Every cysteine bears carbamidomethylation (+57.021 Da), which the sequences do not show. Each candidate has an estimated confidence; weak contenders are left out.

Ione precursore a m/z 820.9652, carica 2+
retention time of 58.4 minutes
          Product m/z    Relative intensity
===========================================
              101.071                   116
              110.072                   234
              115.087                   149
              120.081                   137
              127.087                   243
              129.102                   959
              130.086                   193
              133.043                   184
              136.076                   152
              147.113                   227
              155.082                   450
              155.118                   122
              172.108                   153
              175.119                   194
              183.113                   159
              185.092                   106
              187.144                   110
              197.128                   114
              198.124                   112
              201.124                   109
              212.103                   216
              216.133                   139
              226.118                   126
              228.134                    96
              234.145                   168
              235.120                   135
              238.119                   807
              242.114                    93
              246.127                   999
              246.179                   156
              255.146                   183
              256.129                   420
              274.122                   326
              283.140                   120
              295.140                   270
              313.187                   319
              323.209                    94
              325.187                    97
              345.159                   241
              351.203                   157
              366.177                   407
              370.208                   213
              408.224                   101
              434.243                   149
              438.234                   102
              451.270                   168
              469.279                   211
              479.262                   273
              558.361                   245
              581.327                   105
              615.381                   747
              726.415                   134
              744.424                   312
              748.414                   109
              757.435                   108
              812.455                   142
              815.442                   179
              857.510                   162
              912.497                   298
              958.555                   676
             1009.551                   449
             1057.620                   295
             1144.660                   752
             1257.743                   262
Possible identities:
- AGPGTLSVTIEGPSKVK | 99%
PTMs: none; Chemical formula: C72H125N19O24; Precursor mass error: +0.8 ppm; Cleavages seen: 12 of 16; Order not fixed by the main ion series: A1-P3, P13-K15
Peak labels: 147.113 (y1); 246.179 (y2); 558.361 (y5); 615.381 (y6); 744.424 (y7); 857.510 (y8); 958.555 (y9); 1057.620 (y10); 1144.660 (y11); 1257.743 (y12); 226.118 (b3); 283.140 (b4); 129.102 (y1-18); 130.086 (y1-17); 726.415 (y7-18); 748.414 (y15-17(2+)); 366.177 (b5-18); 479.262 (b6-18); 101.071 (a2); 198.124 (a3); 255.146 (a4); 812.455 (prec-17(2+)); 212.103 (internal-GPG); 238.119 (internal-PGT-18); 242.114 (internal-GPS); 256.129 (internal-PGT); 313.187 (internal-PSK); 370.208 (internal-GPSK)

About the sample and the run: Organism: Homo sapiens. Sample conditions: strain: HUVEC (primary human umbilical vein endothelial cells); material: endothelial cells; treatment: interleukin 1-beta; extract: cytoplasmic fraction; method: Q Exactive, data-dependent acquisition, label-free. The peptides come from proteins digested with trypsin. The experiment used HCD for fragmentation.